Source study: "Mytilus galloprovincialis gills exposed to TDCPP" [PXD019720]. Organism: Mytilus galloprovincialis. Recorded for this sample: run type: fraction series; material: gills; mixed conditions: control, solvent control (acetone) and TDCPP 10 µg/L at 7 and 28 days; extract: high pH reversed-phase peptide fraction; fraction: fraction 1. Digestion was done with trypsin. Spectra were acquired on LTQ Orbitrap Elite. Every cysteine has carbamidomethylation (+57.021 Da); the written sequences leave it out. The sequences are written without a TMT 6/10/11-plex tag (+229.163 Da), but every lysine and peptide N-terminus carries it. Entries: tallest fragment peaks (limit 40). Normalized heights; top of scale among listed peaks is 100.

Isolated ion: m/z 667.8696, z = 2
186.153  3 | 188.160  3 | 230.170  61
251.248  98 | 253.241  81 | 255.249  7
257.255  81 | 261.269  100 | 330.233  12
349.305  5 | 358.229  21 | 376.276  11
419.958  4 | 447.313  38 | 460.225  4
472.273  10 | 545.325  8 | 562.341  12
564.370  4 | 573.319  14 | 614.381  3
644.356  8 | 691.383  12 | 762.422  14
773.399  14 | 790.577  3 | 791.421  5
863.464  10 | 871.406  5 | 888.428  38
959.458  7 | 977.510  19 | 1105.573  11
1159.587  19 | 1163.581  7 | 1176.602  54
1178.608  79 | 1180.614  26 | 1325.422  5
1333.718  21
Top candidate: QNTAEDAK
Conf.: very high
Precursor mass error: +0.2 ppm
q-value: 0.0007
Protein: Dolichyl-diphosphooligosaccharide--protein glycosyltransferase subunit STT3A (MGAL_10B015109, A0A8B6H044)
Position in protein: 887-894
Order taken from the database: none
Annotated peaks: tag ion (230.17), y2 (447.31), b6 (888.43), b1 (358.23), y7 (977.51), b3 (573.32), b5 (773.40), y5 (762.42), a1 (330.23), y3 (562.34), y4 (691.38), y1 (376.28), y6 (863.46), b2 (472.27), b4 (644.36), a3 (545.33), b7 (959.46), b6-NH3 (871.41)